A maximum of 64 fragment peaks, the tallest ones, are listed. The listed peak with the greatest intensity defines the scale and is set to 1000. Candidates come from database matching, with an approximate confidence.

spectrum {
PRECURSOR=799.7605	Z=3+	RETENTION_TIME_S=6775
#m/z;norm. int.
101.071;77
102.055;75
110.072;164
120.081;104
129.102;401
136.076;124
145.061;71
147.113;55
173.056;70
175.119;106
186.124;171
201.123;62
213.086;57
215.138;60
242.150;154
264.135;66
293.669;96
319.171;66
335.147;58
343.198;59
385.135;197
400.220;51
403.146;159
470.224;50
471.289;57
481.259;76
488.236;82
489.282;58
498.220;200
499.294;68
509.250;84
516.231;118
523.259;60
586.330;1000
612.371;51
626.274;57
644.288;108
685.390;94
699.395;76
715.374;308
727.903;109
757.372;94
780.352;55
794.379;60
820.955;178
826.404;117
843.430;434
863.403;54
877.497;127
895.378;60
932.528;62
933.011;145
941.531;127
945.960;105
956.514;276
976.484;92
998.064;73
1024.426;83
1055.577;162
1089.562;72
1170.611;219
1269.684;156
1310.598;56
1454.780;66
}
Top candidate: N[+0.9840]GETLQISVGKVDVIQEPGLSGR
Posterior probability: 98%
Molecular formula: C102H173N29O37 | Calculated mass: 2396.2547 Da | Precursor mass error: +2.1 ppm | Intensity explained: 73% | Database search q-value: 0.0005 | Stretches of unproven order: N1-G2, E3-T4, S8-V9, G19-L20, S21-G22
Peak identities: immonium Q 101.071 | immonium E 102.055 | a2 145.061 | b2 173.056 | y1 175.119 | int. GK 186.124 | int. IS 201.123 | int. TL 215.138 | int. LQ 242.150 | y6²⁺ 293.669 | y3 319.171 | int. TLQ 343.198 | b4-H2O 385.135 | int. GKVD 400.220 | b4 403.146 | a5 488.236 | y5 489.282 | b5-H2O 498.220 | b5 516.231 | y6 586.330 | b6-H2O 626.274 | b6 644.288 | y13²⁺ 699.395 | y7 715.374 | y14²⁺ 727.903 | b7 757.372 | y16²⁺ 820.955 | b8-H2O 826.404 | y8 843.430 | y17²⁺ 877.497 | y18-H2O²⁺ 932.528 | y18-NH3²⁺ 933.011 | y18²⁺ 941.531 | y9 956.514 | y19²⁺ 998.064 | y10 1055.577 | y11 1170.611 | y12 1269.684 | y14 1454.780

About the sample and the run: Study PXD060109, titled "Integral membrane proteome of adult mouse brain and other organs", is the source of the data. The sample is from Mus musculus. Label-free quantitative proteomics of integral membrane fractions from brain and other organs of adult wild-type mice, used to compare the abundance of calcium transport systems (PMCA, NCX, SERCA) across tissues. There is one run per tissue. Sample details: genotype: wild type; material: forebrain; extract: integral membrane fraction (carbonate-extracted); time: adult. Digestion enzyme: trypsin.